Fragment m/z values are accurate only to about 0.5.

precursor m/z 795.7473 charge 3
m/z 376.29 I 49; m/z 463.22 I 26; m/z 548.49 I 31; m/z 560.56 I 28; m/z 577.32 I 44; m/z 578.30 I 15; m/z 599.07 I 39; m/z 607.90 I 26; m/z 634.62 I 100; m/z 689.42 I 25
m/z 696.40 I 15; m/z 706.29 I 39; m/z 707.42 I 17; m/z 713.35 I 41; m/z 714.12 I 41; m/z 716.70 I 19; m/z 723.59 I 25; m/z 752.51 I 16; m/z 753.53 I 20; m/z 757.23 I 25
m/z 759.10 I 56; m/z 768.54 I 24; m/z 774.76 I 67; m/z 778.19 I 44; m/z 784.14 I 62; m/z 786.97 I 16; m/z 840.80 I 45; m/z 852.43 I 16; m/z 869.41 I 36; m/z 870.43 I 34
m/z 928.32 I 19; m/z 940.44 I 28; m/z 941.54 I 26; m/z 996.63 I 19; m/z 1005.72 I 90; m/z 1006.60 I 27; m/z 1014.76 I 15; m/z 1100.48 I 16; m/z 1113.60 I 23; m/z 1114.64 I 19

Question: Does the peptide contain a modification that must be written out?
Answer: Yes, namely a TMT 6/10/11-plex tag on the N-terminus, carbamidomethylation on C11 and a TMT 6/10/11-plex tag on K17.

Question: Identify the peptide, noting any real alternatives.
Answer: (+229.16)-NINWLGSVTAC(+57.02)AYENSK(+229.16)
Confidence in the match: 99%

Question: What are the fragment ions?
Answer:
1005.72,b16++
759.10,b12++
376.29,y1
840.80,b13++
577.32,y3
599.07,b9-H2O++
706.29,y4
869.41,y5
548.49,b8-H2O++
940.44,y6
607.90,b9++
463.22,y2
757.23,b4
723.59,b11++
1113.60,b8
1114.64,b8 13C
996.63,b16-H2O++ or b7-H2O
707.42,y4 13C
852.43,b5-H2O or y5-NH3
1100.48,y7
578.30,y3 13C

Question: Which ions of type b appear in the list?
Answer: b4, b8, b9, b11, b12, b13 and b16.

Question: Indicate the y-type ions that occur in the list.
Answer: y1, y2, y3, y4, y5, y6 and y7.

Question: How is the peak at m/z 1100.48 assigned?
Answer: Assignment for m/z 1100.48: y7, i.e. the last 7 residues (CAYENSK), charge 1+.

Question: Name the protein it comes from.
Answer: Ferric/cupric reductase transmembrane component 1 (FRE1, P32791), residues 51 to 67.